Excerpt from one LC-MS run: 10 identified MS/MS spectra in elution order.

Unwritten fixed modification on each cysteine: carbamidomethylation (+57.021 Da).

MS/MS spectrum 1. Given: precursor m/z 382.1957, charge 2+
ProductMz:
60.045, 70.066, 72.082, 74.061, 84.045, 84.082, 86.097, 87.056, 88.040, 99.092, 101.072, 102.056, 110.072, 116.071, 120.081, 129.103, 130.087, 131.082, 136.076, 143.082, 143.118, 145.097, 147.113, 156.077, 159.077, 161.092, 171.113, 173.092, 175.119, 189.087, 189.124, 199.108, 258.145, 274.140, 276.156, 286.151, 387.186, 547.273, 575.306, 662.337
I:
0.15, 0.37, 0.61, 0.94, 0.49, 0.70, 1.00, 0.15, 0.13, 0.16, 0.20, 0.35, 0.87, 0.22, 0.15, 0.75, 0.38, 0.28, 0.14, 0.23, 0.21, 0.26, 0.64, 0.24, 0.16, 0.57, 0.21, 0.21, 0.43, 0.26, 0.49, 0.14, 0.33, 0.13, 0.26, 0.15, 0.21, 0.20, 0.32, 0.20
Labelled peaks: 147.113 is y1 +K, 276.156 is y2 +E, 575.306 is y5 +GLE, 662.337 is y6 +S, 189.087 is b2 +TS, 129.103 is y1-H2O, 130.087 is y1-NH3, 258.145 is y2-H2O, 387.186 is y3-H2O, 74.061 is a1, 161.092 is a2, 60.045 is immonium S, 84.045 is immonium E-H2O, 84.082 is immonium K-NH3, 86.097 is immonium L/I, 102.056 is immonium E
Sequence: TSGLEEK
Probability: 95%
Calculated mass: 762.3759 Da
Precursor error: +1.2 ppm
Intensity explained: 54%
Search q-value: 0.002

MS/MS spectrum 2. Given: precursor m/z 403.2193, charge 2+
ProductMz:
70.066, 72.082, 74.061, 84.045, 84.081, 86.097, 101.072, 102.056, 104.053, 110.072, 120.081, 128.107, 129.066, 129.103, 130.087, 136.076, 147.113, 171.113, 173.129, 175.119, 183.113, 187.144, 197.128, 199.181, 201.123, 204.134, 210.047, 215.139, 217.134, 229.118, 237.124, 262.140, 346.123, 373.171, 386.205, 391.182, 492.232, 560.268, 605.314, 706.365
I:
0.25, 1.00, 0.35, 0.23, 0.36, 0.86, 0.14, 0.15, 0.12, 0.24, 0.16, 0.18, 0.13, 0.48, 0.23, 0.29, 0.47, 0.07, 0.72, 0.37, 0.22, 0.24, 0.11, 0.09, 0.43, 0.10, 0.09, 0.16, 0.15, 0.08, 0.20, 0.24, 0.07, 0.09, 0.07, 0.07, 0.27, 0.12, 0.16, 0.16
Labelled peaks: 147.113 is y1 +K, 262.140 is y2 +D, 391.182 is y3 +E, 492.232 is y4 +T, 605.314 is y5 +I, 706.365 is y6 +T, 201.123 is b2 +VT, 129.103 is y1-H2O, 130.087 is y1-NH3, 373.171 is y3-H2O, 183.113 is b2-H2O, 173.129 is a2, 187.144 is int(TI-CO), 197.128 is int(TI-H2O), 215.139 is int(TI), 346.123 is int(TED), 72.082 is immonium V, 74.061 is immonium T, 84.045 is immonium E-H2O, 84.081 is immonium K-NH3, 86.097 is immonium L/I, 102.056 is immonium E
Sequence: VTITEDK
Probability: 99%
Calculated mass: 804.4229 Da
Precursor error: +1.4 ppm
Intensity explained: 71%
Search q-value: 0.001

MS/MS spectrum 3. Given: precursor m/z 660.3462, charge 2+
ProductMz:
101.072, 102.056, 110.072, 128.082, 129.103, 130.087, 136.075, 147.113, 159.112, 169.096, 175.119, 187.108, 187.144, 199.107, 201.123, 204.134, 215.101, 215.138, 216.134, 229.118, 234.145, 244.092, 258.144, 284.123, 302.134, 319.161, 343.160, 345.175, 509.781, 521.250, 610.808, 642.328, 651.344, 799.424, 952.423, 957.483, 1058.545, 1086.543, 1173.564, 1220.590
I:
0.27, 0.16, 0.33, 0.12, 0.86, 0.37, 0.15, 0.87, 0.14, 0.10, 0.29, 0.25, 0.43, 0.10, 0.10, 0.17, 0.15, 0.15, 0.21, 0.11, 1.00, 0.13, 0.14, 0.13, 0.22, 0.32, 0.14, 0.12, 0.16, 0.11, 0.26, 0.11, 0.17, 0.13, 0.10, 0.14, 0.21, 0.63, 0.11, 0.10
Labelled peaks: 147.113 is y1 +K, 234.145 is y2 +S, 521.250 is y5 +SAE, 509.781 is y9^2, 1220.590 is y11 +SD, 610.808 is y11^2, 187.108 is b2 +VS, 302.134 is b3 +D, 799.424 is b7, 957.483 is b9 +SA, 1086.543 is b10 +E, 1173.564 is b11 +S, 129.103 is y1-H2O, 130.087 is y1-NH3, 216.134 is y2-H2O, 345.175 is y3-H2O, 169.096 is b2-H2O, 284.123 is b3-H2O, 159.112 is a2, 1058.545 is a10, 651.344 is prec-H2O^2, 201.123 is int(DL-CO), 229.118 is int(DL), 102.056 is immonium E
Sequence: VSDLLRDSAESK
Probability: 99%
Calculated mass: 1318.6729 Da
Precursor error: +3.8 ppm
Intensity explained: 68%
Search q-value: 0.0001

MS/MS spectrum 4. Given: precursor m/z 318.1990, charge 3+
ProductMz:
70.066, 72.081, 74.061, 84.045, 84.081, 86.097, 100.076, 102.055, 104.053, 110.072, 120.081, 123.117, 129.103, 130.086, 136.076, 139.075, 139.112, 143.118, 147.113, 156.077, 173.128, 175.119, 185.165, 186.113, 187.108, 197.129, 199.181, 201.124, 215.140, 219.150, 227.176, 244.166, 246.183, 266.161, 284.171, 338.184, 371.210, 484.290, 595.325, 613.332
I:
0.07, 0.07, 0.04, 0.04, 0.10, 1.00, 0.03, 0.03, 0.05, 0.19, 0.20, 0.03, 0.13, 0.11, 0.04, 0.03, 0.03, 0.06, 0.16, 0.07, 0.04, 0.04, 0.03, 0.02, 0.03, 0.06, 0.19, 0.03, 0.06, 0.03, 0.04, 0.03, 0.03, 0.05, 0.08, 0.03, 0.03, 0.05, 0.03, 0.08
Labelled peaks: 147.113 is y1 +K, 74.061 is y1^2, 284.171 is y2 +H, 484.290 is y4 +SL, 613.332 is y5 +E, 227.176 is b2 +LL, 129.103 is y1-H2O, 130.086 is y1-NH3, 266.161 is y2-H2O, 595.325 is y5-H2O, 199.181 is a2, 173.128 is int(SL-CO), 201.124 is int(SL), 338.184 is int(SLH), 84.045 is immonium E-H2O, 84.081 is immonium K-NH3, 86.097 is immonium L/I, 102.055 is immonium E, 110.072 is immonium H
Sequence: LLLESLHK
Probability: 98%
Calculated mass: 951.5753 Da
Precursor error: -0.2 ppm
Intensity explained: 70%
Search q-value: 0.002

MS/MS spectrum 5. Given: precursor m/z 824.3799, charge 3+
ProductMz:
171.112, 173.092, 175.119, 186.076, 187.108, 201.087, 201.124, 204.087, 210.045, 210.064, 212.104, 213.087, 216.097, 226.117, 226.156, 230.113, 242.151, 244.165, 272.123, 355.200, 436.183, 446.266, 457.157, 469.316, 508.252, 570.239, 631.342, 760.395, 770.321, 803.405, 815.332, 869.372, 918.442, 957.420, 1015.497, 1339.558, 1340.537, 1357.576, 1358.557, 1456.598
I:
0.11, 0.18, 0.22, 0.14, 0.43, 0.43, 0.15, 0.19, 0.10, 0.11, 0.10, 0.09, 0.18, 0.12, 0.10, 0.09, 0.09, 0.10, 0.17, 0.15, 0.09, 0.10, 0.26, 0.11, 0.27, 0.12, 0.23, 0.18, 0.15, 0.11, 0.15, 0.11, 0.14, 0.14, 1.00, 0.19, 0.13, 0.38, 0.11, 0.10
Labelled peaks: 446.266 is y4, 803.405 is y7 +DEI, 918.442 is y8 +D, 1015.497 is y9 +P, 508.252 is y9^2, 201.087 is b2 +EA, 272.123 is b3 +A, 1357.576 is b13, 1339.558 is b13-H2O, 1340.537 is b13-NH3, 173.092 is a2, 213.087 is int(PD), 457.157 is int(PDDE), 570.239 is int(PDDEI)
Sequence: EAAEAARQENGDDVPDDEIAEVK
Probability: 90%
Calculated mass: 2470.1096 Da
Precursor error: +3.4 ppm
Intensity explained: 49%
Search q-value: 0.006

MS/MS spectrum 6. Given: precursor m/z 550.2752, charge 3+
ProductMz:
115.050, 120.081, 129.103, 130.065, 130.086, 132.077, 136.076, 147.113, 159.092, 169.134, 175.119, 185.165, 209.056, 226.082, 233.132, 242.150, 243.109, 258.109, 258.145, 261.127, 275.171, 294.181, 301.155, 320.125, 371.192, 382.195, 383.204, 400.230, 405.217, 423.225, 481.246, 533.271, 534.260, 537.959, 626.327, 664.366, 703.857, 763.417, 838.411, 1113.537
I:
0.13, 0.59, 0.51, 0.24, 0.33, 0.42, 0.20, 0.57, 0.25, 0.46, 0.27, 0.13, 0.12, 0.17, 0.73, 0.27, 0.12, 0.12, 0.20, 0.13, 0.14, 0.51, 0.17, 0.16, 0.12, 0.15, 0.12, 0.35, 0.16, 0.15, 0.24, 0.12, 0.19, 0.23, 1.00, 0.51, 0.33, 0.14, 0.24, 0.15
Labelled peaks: 147.113 is y1 +K, 294.181 is y2 +F, 423.225 is y3 +E, 664.366 is y5 +LQ, 703.857 is y11^2, 243.109 is b2 +NQ, 129.103 is y1-H2O, 130.086 is y1-NH3, 405.217 is y3-H2O, 533.271 is y4-H2O, 534.260 is y4-NH3, 226.082 is b2-NH3, 371.192 is int(LQE), 120.081 is immonium F, 159.092 is immonium W
Sequence: NQGERDWVLQEFK
Probability: 90%
Calculated mass: 1647.8005 Da
Precursor error: +2.0 ppm
Intensity explained: 42%
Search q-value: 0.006

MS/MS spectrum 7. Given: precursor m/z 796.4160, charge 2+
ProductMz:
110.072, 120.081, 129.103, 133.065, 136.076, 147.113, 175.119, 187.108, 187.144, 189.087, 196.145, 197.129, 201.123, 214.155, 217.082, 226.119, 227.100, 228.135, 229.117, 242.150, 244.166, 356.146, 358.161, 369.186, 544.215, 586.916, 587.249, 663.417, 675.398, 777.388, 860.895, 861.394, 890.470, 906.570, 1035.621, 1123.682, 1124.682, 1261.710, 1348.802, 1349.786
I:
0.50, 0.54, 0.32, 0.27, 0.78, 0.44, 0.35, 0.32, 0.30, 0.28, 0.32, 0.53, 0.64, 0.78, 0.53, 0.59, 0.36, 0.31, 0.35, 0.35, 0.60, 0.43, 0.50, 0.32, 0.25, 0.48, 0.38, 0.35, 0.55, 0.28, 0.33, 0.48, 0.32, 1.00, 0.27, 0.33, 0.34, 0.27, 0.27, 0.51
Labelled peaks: 147.113 is y1 +K, 244.166 is y2 +P, 906.570 is y8, 1035.621 is y9 +E, 1261.710 is y11 +PE, 217.082 is b2 +SE, 129.103 is y1-H2O, 189.087 is a2
Sequence: SENPEEPPLILEPK
Probability: 90%
Calculated mass: 1590.8141 Da
Precursor error: +2.1 ppm
Intensity explained: 22%
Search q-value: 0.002

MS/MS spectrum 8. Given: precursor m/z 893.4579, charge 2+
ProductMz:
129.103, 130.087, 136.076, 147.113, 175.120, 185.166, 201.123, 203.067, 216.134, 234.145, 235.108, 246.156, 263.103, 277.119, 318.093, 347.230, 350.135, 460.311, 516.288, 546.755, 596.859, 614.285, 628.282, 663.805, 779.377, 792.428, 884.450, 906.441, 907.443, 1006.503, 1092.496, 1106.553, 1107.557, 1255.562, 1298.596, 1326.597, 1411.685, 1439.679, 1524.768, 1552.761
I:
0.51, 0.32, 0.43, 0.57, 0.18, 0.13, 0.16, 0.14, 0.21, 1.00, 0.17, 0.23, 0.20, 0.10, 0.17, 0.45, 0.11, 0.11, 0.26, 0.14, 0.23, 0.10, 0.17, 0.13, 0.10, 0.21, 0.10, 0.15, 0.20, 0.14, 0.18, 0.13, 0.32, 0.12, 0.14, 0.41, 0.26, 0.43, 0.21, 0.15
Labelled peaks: 147.113 is y1 +K, 234.145 is y2 +S, 347.230 is y3 +L, 460.311 is y4 +L, 596.859 is y10^2, 792.428 is y13^2 +FED, 203.067 is b2 +SD, 350.135 is b3 +F, 1092.496 is b9, 546.755 is b9^2, 1255.562 is b10 +Y, 628.282 is b10^2, 1326.597 is b11 +A, 663.805 is b11^2, 1439.679 is b12 +L, 1552.761 is b13 +L, 129.103 is y1-H2O, 130.087 is y1-NH3, 216.134 is y2-H2O, 1298.596 is a11, 1411.685 is a12, 1524.768 is a13, 884.450 is prec-H2O^2, 201.123 is int(LS), 235.108 is int(YA), 263.103 is int(DF), 277.119 is int(FE), 136.076 is immonium Y
Sequence: SDFEDIRTQYALLSK
Probability: 99%
Calculated mass: 1784.8945 Da
Precursor error: +3.8 ppm
Intensity explained: 78%
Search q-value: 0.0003

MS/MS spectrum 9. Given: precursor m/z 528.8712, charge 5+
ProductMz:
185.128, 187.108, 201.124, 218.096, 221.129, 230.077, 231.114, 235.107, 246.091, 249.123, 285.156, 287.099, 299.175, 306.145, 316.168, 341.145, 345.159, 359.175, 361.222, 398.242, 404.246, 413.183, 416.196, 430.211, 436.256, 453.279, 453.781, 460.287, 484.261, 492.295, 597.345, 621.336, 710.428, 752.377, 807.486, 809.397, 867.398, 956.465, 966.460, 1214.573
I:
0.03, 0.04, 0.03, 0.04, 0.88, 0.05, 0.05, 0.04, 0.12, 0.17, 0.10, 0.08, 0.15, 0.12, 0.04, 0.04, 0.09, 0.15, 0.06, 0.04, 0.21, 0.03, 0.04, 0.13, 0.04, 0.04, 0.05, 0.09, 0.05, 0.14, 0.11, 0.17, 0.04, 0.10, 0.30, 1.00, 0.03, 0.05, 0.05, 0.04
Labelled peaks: 361.222 is y3 +SVR, 460.287 is y4 +V, 597.345 is y5 +H, 299.175 is y5^2, 710.428 is y6 +L, 807.486 is y7 +P, 404.246 is y7^2, 453.781 is y8^2 +V, 249.123 is b2 +FT, 1214.573 is b11, 956.465 is y18-NH3^2, 231.114 is b2-H2O, 221.129 is a2, 187.108 is int(VS), 201.124 is int(TV), 230.077 is int(ND), 235.107 is int(FS), 287.099 is int(GND)
Sequence: FTVNLHTNTADFSGNDVPLHVSVR
Probability: 90%
Calculated mass: 2639.3092 Da
Precursor error: +3.9 ppm
Intensity explained: 48%
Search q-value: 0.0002

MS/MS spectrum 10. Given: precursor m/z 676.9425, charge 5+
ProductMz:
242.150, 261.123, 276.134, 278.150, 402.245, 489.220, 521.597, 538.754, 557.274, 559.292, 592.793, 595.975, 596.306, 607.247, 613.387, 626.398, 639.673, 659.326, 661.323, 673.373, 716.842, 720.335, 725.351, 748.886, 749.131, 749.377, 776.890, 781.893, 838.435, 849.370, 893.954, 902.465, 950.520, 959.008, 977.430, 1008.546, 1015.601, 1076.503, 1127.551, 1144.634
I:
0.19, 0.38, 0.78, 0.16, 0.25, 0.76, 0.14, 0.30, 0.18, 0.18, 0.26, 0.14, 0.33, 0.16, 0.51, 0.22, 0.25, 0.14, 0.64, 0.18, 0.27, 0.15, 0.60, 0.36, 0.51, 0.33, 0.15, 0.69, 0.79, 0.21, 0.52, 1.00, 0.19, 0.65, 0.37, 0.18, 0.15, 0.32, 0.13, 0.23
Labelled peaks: 402.245 is y3 +VQR, 673.373 is y5 +RD, 557.274 is y9^2, 592.793 is y10^2 +A, 661.323 is y11^2 +H, 725.351 is y12^2 +Q, 781.893 is y13^2 +L, 521.597 is y13^3, 838.435 is y14^2 +L, 559.292 is y14^3, 902.465 is y15^2 +Q, 959.008 is y16^2 +I, 639.673 is y16^3, 1008.546 is y17^2 +V, 261.123 is b2 +[+42.0106]-AF, 716.842 is y12-NH3^2, 893.954 is y15-NH3^2, 242.150 is int(IQ), 276.134 is int(FQ), 607.247 is int(PDQHE), 720.335 is int(PDQHEL)
Sequence: [+42.0106]-AFQPDQHELEQVIQLLQHAHSTDRDVQR
Probability: 90%
Calculated mass: 3379.6658 Da
Precursor error: +3.1 ppm
Intensity explained: 61%
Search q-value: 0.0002

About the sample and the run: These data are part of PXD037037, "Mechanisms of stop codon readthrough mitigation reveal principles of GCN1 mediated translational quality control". The study covers Caenorhabditis elegans and Homo sapiens. Protein cleavage by trypsin. Setup: Q Exactive HF, HCD.